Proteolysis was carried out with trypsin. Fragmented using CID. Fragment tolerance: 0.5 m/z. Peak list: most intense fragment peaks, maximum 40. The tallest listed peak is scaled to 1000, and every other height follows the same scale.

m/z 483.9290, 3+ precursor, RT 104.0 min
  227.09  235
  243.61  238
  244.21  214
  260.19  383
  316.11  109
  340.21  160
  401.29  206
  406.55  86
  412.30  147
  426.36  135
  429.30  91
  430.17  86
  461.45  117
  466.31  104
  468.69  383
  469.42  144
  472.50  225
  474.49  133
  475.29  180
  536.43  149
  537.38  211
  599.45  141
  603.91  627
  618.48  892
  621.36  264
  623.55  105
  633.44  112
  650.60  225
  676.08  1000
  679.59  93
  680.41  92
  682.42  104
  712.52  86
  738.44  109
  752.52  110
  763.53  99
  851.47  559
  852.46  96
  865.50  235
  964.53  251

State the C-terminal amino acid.
Residue: lysine (K).

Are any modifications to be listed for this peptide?
Modifications to report: none.

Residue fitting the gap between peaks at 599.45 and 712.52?
The residue mass of leucine or isoleucine (L/I) is 113.08, which matches the gap of 113.07.

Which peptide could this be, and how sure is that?
VDAHWELIPEIK (confident, 99%)

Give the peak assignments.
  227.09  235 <?>
  243.61  238 <?>
  244.21  214 <?>
  260.19  383 <y2>
  316.11  109 <?>
  340.21  160 <?>
  401.29  206 <?>
  406.55  86 <?>
  412.30  147 <?>
  426.36  135 <b7++>
  429.30  91 <?>
  430.17  86 <?>
  461.45  117 <?>
  466.31  104 <?>
  468.69  383 <?>
  469.42  144 <?>
  472.50  225 <?>
  474.49  133 <?>
  475.29  180 <?>
  536.43  149 <?>
  537.38  211 <?>
  599.45  141 <y5>
  603.91  627 <?>
  618.48  892 <y10++>
  621.36  264 <?>
  623.55  105 <?>
  633.44  112 <?>
  650.60  225 <?>
  676.08  1000 <y11++>
  679.59  93 <?>
  680.41  92 <?>
  682.42  104 <?>
  712.52  86 <y6>
  738.44  109 <b6>
  752.52  110 <?>
  763.53  99 <?>
  851.47  559 <b7>
  852.46  96 <b7 13C>
  865.50  235 <?>
  964.53  251 <b8>

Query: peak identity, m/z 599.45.
m/z 599.45, ion y5, the last 5 residues (IPEIK), charge 1+.

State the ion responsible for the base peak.
m/z 676.08 is y11++: the last 11 residues (DAHWELIPEIK), charge 2+.

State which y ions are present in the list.
y2, y5, y6, y10 and y11.

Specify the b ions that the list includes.
b6, b7 and b8.